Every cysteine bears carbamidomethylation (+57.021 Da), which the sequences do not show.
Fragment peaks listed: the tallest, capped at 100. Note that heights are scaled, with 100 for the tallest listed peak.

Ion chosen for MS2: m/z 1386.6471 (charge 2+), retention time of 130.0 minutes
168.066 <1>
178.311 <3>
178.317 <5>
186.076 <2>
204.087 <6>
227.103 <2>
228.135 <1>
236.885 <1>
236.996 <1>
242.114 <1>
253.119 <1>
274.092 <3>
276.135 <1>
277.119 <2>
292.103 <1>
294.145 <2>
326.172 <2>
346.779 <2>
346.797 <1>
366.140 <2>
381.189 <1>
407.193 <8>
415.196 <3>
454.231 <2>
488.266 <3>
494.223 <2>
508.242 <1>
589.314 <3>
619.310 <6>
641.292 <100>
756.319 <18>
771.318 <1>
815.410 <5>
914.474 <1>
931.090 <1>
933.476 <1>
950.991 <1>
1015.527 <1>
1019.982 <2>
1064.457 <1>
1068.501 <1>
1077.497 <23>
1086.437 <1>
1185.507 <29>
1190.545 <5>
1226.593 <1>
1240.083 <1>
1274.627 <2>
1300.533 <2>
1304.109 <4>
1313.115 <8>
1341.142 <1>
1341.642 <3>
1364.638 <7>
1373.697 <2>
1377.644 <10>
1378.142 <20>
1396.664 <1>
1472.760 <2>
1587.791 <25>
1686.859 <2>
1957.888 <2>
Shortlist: {"MISRTPEVTCVVVDVSQDDPEVQF plus a sodium ion in place of a proton (+21.982 Da), site not determined": 0.90}
Observed mass: 2771.280 Da
Marked peaks:
ion	m/z
internal-PE	227.103
internal-VQ	228.135
y2-H2O	276.135
y2-NH3	277.119
y2	294.145
internal-PEV	326.172
b4	488.266
b5	589.314
y5	641.292
y6	756.319
b7	815.410
b8	914.474
b9	1015.527
y9	1086.437
y10	1185.507
b21++	1190.545
b22++	1240.083
b11	1274.627
y11	1300.533
b23++	1304.109
b12	1373.697
parent-H2O++	1377.644
parent-NH3++	1378.142
b13	1472.760
b14	1587.791
b15	1686.859
y17	1957.888

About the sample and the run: Sample origin: Homo sapiens. Recorded for this sample: method: Orbitrap Fusion Lumos, chymotrypsin digest, EThcD. Enzyme used for proteolysis: chymotrypsin. The spectra were recorded with HCD fragmentation.